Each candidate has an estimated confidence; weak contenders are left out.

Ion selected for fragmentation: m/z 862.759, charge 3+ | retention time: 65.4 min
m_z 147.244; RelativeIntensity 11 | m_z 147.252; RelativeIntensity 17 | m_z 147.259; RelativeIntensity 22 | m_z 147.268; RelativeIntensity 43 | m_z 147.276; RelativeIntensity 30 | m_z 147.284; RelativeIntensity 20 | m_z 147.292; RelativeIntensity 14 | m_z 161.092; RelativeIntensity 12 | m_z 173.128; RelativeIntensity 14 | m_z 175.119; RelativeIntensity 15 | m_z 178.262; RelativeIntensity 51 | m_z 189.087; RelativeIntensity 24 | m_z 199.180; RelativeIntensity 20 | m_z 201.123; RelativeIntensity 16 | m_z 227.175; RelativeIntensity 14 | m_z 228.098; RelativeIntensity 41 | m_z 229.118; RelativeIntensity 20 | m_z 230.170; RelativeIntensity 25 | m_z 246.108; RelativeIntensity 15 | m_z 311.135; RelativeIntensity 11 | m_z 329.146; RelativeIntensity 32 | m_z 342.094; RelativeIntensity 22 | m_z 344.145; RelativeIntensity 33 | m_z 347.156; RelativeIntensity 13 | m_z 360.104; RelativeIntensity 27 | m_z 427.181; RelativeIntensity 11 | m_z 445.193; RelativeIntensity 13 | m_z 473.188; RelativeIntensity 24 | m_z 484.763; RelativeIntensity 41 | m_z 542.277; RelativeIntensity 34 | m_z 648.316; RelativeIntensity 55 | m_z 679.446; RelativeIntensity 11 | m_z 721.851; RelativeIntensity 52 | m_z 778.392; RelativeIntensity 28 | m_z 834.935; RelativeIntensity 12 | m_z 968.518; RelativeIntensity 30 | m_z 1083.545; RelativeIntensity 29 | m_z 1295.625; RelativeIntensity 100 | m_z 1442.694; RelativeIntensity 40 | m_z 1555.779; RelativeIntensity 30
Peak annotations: 1295.625 (y8), 648.316 (y8++), 721.851 (y9++), 228.098 (b3-H2O), 484.763 (y5++), 1442.694 (y9), 542.277 (y6++), 344.145 (internal VED), 329.146 (b4-H2O), 1555.779 (y10), 968.518 (y5), 1083.545 (y6), 778.392 (y10++), 360.104 (internal EDD), 230.170 (whole tag), 473.188 (internal EDDL), 189.087 (b2), 342.094 (internal EDD-H2O), 199.180 (internal LI-CO), 229.118 (internal VE), 201.123 (internal TV), 246.108 (b3), 175.119 (y1), 173.128 (internal TV-CO), 227.175 (internal LI), 445.193 (internal TVED), 347.156 (b4), 834.935 (y11++), 161.092 (a2), 679.446 (y3)
Call: TSGTVEDDLIIFPDDC[+57.0215]EFK[+229.1629]R
Confidence: 0.99
Explained intensity: 78%
Bond coverage: 11 of 19
Organism: Cricetulus griseus
Precursor neutral mass: 2585.255 Da

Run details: The biological source of the sample is Cricetulus griseus. Recorded for this sample: tmt channels: CHO-K1-IgG cells, CHL-YN-IgG cells, lung tissue (triplicates); fraction: 23. Digest: trypsin. Acquisition: HCD on Orbitrap Fusion Lumos.